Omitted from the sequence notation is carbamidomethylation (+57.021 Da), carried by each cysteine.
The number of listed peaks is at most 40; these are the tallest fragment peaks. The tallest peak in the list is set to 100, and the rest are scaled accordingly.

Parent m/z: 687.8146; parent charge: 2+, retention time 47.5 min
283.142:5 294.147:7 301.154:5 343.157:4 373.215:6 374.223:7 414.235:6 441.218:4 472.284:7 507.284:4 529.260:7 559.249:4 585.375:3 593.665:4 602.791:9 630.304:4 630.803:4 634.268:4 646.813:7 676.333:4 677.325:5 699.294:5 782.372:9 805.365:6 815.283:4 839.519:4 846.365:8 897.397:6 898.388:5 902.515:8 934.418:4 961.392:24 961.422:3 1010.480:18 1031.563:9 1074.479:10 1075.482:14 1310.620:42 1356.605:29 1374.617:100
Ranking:
1) DGKLDFEEFM[Oxidation]K (high)
PTMs: oxidation on M10
Monoisotopic mass: 1373.6173 Da
Error: -1.9 ppm
Bond coverage: 8 of 10
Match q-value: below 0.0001
Organism: Bos taurus
Neutral mass: 1373.615 Da
Residues whose order the peaks leave open: G2-K3, M10-K11
Peak assignments:
283.142,b3-H2O
294.147,y2
301.154,b3
414.235,b4
441.218,y3
529.260,b5
630.304,y10^2
630.803,y10^2 isotope
676.333,b6
699.294,y5
782.372,y6-CH4SO
805.365,b7
846.365,y6
897.397,y7-CH4SO
934.418,b8
961.392,y7
1010.480,y8-CH4SO
1074.479,y8
1374.617,parent

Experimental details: The sample was prepared from Bos taurus. Sample conditions: material: pool of 4 embryos; time: 4-6 cell stage. Proteins were digested with trypsin. Acquisition was done on timsTOF.